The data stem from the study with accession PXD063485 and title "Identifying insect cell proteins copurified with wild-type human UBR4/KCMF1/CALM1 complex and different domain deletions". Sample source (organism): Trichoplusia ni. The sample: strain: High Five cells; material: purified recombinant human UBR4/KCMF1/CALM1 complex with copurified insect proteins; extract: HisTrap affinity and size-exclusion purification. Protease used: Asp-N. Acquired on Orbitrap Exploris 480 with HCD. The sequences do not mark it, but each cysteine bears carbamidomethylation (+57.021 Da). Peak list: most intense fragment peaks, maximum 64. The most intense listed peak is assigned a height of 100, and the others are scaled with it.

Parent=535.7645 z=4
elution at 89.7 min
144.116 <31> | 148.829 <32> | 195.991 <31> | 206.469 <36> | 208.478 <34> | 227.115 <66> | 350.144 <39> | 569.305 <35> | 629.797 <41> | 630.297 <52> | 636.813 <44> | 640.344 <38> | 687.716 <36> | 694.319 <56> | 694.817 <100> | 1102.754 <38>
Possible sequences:
1. DTHEQVRAYSAELASLAAHA (90%)
Precursor mass error: -2.6 ppm
Matched intensity: 41%
Protein: Spectrin beta chain, non-erythrocytic 1 isoform X1 (LOC113507246, A0A7E5WZP3)
Location: 796-815
Peak annotations: 227.115 = y2, 569.305 = y6, 629.797 = b11^2, 630.297 = b11^2 isotope, 640.344 = y7, 694.319 = b12^2